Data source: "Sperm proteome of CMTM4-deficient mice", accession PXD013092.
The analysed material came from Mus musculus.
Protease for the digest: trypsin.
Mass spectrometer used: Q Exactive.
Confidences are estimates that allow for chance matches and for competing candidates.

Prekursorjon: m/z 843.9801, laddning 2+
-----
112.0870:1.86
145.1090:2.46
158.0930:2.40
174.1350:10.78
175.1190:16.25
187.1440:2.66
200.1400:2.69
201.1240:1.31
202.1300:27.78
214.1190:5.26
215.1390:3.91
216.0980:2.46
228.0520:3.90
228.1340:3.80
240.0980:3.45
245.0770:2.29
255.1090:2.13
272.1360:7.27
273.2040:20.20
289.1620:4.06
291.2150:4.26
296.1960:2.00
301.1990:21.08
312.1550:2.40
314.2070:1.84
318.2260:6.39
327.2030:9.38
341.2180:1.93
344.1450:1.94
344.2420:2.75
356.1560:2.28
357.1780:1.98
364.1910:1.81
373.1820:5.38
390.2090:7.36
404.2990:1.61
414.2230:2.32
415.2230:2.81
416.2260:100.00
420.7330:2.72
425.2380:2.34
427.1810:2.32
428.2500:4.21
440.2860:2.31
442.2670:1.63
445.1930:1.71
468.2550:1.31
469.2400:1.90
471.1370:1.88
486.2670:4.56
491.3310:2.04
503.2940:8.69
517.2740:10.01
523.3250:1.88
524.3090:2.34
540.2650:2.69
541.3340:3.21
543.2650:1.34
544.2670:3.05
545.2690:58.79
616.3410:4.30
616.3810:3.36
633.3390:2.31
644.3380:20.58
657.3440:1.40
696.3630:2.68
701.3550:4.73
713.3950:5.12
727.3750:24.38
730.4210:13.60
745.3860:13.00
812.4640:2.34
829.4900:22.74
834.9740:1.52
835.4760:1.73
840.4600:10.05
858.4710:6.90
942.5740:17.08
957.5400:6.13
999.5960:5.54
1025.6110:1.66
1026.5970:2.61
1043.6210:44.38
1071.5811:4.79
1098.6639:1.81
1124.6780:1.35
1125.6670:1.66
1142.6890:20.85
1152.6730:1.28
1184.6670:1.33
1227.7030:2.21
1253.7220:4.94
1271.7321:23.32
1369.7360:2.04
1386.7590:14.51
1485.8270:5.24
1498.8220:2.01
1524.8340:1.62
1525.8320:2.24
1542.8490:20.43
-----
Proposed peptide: [+144.1021]-GVDEVTIVNILTNR [99%]
Elemental formula: C70[13C]3H127N20[15N]O24 | Explained intensity: 85% | From protein: Annexin A2 (Anxa2, P07356) | Position in protein: 50-63 | Species: Mus musculus | Measured neutral mass: 1685.946 Da
Matched peaks: 112.0870 is imm(R-NH3), 145.1090 is tag ion, 158.0930 is y1-NH3+, 174.1350 is a1+, 175.1190 is y1+, 187.1440 is internal-TI-CO, 200.1400 is internal-NI-CO, 201.1240 is internal-VT, 202.1300 is b1+, 214.1190 is internal-VN, 215.1390 is internal-TI, 216.0980 is internal-TN, 228.1340 is internal-NI, 245.0770 is internal-DE, 272.1360 is y2-NH3+, 273.2040 is a2+, 289.1620 is y2+, 296.1960 is internal-VTI-H2O, 301.1990 is b2+, 314.2070 is internal-VTI, 327.2030 is internal-IVN, 341.2180 is internal-NIL, 344.1450 is internal-VDE, 373.1820 is y3-NH3+, 390.2090 is y3+, 416.2260 is b3+, 428.2500 is internal-TIVN, 440.2860 is internal-IVNI, 442.2670 is internal-NILT, 445.1930 is internal-DEVT, 486.2670 is y4-NH3+, 503.2940 is y4+, 517.2740 is a4+, 545.2690 is b4+, 616.3410 is a5+, 616.3810 is y5+, 644.3380 is b5+, 713.3950 is y6-NH3+, 727.3750 is b6-H2O+, 730.4210 is y6+, 745.3860 is b6+, 812.4640 is y7-NH3+, 829.4900 is y7+, 834.9740 is p-H2O++, 835.4760 is p-H2O++ iso1, 840.4600 is b7-H2O+, 858.4710 is b7+, 942.5740 is y8+, 957.5400 is b8+, 1025.6110 is y9-H2O+, 1026.5970 is y9-NH3+, 1043.6210 is y9+, 1071.5811 is b9+, 1124.6780 is y10-H2O+, 1125.6670 is y10-NH3+, 1142.6890 is y10+, 1184.6670 is b10+, 1253.7220 is y11-H2O+, 1271.7321 is y11+, 1369.7360 is y12-NH3+, 1386.7590 is y12+, 1485.8270 is y13+